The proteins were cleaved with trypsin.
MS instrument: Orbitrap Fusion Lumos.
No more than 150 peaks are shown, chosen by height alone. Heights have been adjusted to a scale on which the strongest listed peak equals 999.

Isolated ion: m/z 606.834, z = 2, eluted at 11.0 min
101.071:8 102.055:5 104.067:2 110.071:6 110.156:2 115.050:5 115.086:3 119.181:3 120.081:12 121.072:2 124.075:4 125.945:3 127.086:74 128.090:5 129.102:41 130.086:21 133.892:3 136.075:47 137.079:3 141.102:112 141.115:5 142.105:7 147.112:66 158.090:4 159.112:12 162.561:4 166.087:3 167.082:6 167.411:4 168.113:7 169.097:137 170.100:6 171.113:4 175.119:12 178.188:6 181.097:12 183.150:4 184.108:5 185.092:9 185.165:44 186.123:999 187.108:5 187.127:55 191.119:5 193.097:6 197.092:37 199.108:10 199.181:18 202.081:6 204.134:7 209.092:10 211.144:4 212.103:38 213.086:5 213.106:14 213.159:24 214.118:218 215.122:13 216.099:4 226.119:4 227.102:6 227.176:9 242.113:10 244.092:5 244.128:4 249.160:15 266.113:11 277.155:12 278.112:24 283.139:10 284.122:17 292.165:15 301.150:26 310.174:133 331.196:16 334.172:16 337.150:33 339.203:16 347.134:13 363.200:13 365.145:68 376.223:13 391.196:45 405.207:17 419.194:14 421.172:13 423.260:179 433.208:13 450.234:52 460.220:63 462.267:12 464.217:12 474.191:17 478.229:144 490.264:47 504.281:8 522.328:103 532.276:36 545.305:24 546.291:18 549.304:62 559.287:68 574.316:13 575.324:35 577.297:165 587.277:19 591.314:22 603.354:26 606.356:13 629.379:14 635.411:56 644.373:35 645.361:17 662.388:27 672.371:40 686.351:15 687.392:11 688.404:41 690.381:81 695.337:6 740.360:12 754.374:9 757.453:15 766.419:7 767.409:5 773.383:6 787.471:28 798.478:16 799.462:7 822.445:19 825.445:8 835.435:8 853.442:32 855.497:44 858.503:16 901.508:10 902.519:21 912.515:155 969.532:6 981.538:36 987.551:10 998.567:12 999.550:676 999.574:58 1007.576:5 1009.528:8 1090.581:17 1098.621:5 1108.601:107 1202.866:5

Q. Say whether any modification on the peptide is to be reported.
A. Nope.

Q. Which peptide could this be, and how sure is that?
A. NVSGGYLVLYK
Confidence: 99%
Also possible: n/a

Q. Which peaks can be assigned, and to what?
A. 115.050 (GG internal), 129.102 (y1-H2O), 130.086 (y1-NH3), 136.075 (Y immonium), 137.079 (Y immonium 13C), 147.112 (y1), 159.112 (VS-CO internal), 169.097 (VS-H2O internal), 170.100 (VS-H2O internal 13C), 185.165 (LV-CO internal), 186.123 (a2), 187.108 (VS internal), 187.127 (a2 13C), 197.092 (b2-NH3), 202.081 (SGG internal), 213.159 (LV internal), 214.118 (b2), 215.122 (b2 13C), 226.119 (VSG-H2O internal), 244.128 (VSG internal), 249.160 (YL-CO internal), 277.155 (YL internal), 278.112 (GGY internal), 283.139 (b3-H2O), 284.122 (b3-NH3), 292.165 (y2-H2O), 301.150 (b3), 310.174 (y2), 365.145 (SGGY internal), 376.223 (YLV internal), 391.196 (GGYL internal), 423.260 (y3), 522.328 (y4), 635.411 (y5), 773.383 (b8-NH3), 798.478 (y6), 855.497 (y7), 912.515 (y8), 981.538 (y9-H2O), 999.550 (y9), 1098.621 (y10)

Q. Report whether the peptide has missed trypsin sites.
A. No, none.